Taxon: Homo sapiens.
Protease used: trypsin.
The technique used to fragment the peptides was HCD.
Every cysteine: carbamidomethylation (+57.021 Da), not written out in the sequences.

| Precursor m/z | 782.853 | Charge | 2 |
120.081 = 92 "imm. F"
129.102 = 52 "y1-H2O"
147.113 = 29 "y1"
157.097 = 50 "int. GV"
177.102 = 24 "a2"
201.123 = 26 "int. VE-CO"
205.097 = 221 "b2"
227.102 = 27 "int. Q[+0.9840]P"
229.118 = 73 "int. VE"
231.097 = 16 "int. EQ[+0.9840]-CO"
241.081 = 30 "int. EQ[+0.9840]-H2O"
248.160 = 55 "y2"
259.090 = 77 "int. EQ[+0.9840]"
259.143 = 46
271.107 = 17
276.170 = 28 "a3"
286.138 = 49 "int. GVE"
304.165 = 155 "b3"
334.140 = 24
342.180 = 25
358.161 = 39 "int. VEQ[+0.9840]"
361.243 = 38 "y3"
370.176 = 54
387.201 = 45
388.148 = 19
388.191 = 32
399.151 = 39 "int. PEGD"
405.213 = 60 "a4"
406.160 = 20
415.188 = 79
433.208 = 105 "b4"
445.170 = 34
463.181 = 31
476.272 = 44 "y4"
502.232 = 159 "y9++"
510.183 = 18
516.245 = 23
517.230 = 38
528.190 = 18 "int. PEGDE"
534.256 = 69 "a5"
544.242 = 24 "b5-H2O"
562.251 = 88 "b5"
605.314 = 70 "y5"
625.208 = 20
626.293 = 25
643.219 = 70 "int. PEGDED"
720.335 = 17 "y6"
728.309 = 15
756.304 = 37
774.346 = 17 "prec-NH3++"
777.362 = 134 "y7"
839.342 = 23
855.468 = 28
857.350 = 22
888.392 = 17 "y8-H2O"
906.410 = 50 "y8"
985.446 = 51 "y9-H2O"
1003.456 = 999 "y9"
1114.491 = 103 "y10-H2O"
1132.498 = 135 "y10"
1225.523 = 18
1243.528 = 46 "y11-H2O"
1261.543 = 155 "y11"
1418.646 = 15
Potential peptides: {"FGVEQ[+0.9840]PEGDEDLTK": 0.99}
Modified residues: deamidation on Q5; Monoisotopic mass: 1563.6940 Da; Intensity explained: 83%; Cleavages seen: 12 of 13; From protein: DNA-directed RNA polymerase II subunit RPB1 (POLR2A, P24928); Residues: 164-177; Protein's organism: Homo sapiens